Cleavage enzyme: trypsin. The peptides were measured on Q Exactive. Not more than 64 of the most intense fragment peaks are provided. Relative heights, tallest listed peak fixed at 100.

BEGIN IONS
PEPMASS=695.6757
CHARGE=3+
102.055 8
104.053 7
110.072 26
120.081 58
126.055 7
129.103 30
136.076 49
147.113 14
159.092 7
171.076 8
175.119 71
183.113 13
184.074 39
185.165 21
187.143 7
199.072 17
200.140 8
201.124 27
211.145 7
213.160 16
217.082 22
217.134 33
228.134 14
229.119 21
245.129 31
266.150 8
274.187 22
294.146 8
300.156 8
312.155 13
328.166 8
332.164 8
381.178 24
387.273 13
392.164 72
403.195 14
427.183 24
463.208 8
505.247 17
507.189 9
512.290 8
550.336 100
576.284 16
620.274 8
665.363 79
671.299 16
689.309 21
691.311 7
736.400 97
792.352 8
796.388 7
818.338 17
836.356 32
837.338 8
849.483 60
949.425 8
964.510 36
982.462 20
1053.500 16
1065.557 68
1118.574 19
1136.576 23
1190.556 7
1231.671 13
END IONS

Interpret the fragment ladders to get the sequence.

Converting the precursor at m/z 695.6757 (3+) to neutral mass gives 2084.005 Da.

y ions read from the C-terminal end; the starting point is water plus a proton (19.018):
y1 175.119: +156.101 = R
y2 274.187: +99.068 = V
y3 387.273: +113.086 = L/I
y4 550.336: +163.063 = Y
y5 665.363: +115.027 = D
y6 736.400: +71.037 = A
y7 849.483: +113.083 = L/I
y8 964.510: +115.027 = D
y9 1065.557: +101.047 = T
Delta mass, final y ion to intact peptide (MH+): 1019.46 = a gap of unknown composition

b ladder, read from the N-terminal end, beginning with a proton (1.007):
b2 217.082: +216.075 = possibly D + T, or E + S (order not shown)
b? 689.309: +472.227 = a gap of unknown composition
b? 836.356: +147.047 = M(+15.99)
b? 949.425: +113.069 = L/I

Joining the ladders at b 949.425 and y 1065.557: 71.04 = A

From these steps alone: {216.075}{472.227}M[+15.9949]LATDLADYLVR. I and L are not distinguished.

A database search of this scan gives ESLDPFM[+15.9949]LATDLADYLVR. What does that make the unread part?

ES accounts for the 216.075 gap (calc. 216.075).
LDPF accounts for the 472.227 gap (calc. 472.232).
Calculated mass 2084.014 Da; observed 2084.005 Da.

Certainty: 99%
What each peak is: a1 102.055, M immonium 104.053, F immonium 120.081, Y immonium 136.076, y1 175.119, SL-H2O internal 183.113, LV-CO internal 185.165, b2-H2O 199.072, SL internal 201.124, LV internal 213.160, b2 217.082, PF-CO internal 217.134, LD internal 229.119, PF internal 245.129, y2 274.187, DLA internal 300.156, b3-H2O 312.155, M[+15.9949]LA internal 332.164, y3 387.273, PFM[+15.9949] internal 392.164, b4-H2O 427.183, PFM[+15.9949]L internal 505.247, DPFM[+15.9949] internal 507.189, y4 550.336, PFM[+15.9949]LA internal 576.284, y5 665.363, b6-H2O 671.299, b6 689.309, y6 736.400, b7-H2O 818.338, b7 836.356, y7 849.483, b8 949.425, y8 964.510, y9 1065.557, y10-H2O 1118.574, y11-H2O 1231.671